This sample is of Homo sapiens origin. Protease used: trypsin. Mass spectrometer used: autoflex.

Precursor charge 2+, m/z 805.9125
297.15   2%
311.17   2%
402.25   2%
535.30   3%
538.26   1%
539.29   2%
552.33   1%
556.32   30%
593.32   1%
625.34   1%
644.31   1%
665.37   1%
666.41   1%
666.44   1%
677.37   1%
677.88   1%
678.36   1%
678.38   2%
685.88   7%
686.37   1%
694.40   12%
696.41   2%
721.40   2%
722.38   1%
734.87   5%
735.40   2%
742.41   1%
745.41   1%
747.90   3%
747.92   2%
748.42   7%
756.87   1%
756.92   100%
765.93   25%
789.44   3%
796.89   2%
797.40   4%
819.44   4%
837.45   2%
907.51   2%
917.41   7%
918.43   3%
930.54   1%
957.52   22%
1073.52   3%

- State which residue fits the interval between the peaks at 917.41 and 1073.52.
  The spacing comes out at 156.11. That corresponds to arginine (R), residue mass 156.10.

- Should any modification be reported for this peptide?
  Yes. Reportable: phosphorylation on S10.

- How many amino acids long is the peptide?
  15 residues in total.

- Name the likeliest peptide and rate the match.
  - AAPAQVRPPS[+79.9663]PGNIR - 99%

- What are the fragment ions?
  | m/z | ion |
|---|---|
| 297.15 | internal PAQ |
| 311.17 | b4 |
| 402.25 | y3 |
| 539.29 | y5-NH3 |
| 552.33 | internal PAQVR |
| 556.32 | y5 |
| 625.34 | y6-H3PO4 |
| 677.37 | b7-NH3 |
| 685.88 | y13-H3PO4^2+ |
| 694.40 | b7 |
| 721.40 | y14-H3PO4^2+ |
| 722.38 | y7-H3PO4 |
| 734.87 | y13^2+ |
| 756.92 | prec-H3PO4^2+ |
| 796.89 | prec-H2O^2+ |
| 797.40 | prec-NH3^2+ |
| 819.44 | y8-H3PO4 |
| 917.41 | y8 |
| 957.52 | b10-H3PO4 |
| 1073.52 | y9 |